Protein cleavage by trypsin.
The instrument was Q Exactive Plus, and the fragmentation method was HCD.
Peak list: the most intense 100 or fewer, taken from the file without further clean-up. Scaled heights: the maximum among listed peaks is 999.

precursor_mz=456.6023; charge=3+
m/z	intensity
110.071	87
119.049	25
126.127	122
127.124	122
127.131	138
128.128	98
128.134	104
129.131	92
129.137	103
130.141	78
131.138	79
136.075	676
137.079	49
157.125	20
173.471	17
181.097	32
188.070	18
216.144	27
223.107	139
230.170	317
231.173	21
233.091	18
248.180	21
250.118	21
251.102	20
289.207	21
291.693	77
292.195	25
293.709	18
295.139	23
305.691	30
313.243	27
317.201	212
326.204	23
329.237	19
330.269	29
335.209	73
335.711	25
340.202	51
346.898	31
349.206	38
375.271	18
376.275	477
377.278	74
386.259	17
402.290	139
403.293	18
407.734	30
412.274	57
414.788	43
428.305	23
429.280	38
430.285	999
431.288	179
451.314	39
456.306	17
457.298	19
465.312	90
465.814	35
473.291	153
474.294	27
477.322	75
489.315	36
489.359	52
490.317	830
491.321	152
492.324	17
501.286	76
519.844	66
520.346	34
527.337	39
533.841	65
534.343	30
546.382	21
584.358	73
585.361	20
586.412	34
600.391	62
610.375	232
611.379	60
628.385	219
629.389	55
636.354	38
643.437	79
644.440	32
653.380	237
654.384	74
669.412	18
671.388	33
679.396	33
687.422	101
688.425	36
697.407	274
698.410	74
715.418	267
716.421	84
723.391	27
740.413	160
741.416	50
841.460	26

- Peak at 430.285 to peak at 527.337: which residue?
  That is a gap of 97.052, so it matches proline (P) (residue mass 97.053).

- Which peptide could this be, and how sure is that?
  1) [TMT6plex]-SLPTSYNK[TMT6plex] (99%)

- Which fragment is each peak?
  376.275 (y1) | 490.317 (y2) | 653.380 (y3) | 740.413 (y4) | 841.460 (y5) | 317.201 (b1) | 430.285 (b2) | 527.337 (b3) | 628.385 (b4) | 715.418 (b5) | 473.291 (y2-17) | 636.354 (y3-17) | 723.391 (y4-17) | 412.274 (b2-18) | 610.375 (b4-18) | 697.407 (b5-18) | 289.207 (a1) | 402.290 (a2) | 600.391 (a4) | 687.422 (a5) | 223.107 (internal-SY-28) | 233.091 (internal-SY-18) | 251.102 (internal-SY) | 136.075 (immonium Y) | 230.170 (whole tag) | 126.127 (reporter) | 127.124 (reporter) | 127.131 (reporter) | 128.128 (reporter) | 128.134 (reporter) | 129.131 (reporter) | 129.137 (reporter) | 130.141 (reporter) | 131.138 (reporter) | 137.079 (immonium Y isotope) | 231.173 (whole tag isotope) | 377.278 (y1 isotope) | 403.293 (a2 isotope) | 431.288 (b2 isotope) | 474.294 (y2-17 isotope) | 491.321 (y2 isotope) | 492.324 (y2 2nd isotope) | 611.379 (b4-18 isotope) | 629.389 (b4 isotope) | 654.384 (y3 isotope) | 688.425 (a5 isotope) | 698.410 (b5-18 isotope) | 716.421 (b5 isotope) | 741.416 (y4 isotope)